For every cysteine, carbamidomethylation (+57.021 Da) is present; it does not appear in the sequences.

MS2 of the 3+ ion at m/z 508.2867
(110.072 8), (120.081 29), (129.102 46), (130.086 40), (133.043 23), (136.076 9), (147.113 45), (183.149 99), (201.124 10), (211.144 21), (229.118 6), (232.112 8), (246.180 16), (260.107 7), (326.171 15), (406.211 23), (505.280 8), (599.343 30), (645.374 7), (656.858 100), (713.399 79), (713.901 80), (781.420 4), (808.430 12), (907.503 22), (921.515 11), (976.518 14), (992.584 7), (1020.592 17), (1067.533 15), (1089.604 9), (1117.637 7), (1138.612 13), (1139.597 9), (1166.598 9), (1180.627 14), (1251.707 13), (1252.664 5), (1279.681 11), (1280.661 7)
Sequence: PLDLFRLYVCVK (very high)
Modified residues: only the fixed ones
Calculated mass: 1521.8378 Da
Source protein: AT-rich interactive domain-containing protein 1B (ARID1B, Q8NFD5)
Location: 1167-1178
Order not shown by the fragments: L4-R6, L7-Y8
Ion assignments: {"y10²⁺": 656.858, "a2": 183.149, "y11²⁺ isotope": 713.901, "y11²⁺": 713.399, "y1-H2O": 129.102, "y1": 147.113, "y1-NH3": 130.086, "y9²⁺": 599.343, "imm F": 120.081, "y3": 406.211, "imm C(cam)": 133.043, "b2": 211.144, "y2": 246.180, "b3": 326.171, "int LD-CO": 201.124, "imm Y": 136.076, "y4": 505.280, "int VC-CO": 232.112, "b9": 1117.637, "int VC": 260.107, "int LD": 229.118, "y6": 781.420}

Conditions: Species of origin: Homo sapiens. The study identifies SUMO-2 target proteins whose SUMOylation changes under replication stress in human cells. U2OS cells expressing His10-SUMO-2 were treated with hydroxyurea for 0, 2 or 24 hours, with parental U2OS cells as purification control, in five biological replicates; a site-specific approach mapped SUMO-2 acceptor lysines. Recorded for this sample: strain: U2OS; treatment: hydroxyurea; time: 24 h; extract: His10-SUMO-2 conjugate purification (denaturing). Proteins were digested with trypsin. Tandem mass spectra were obtained by HCD.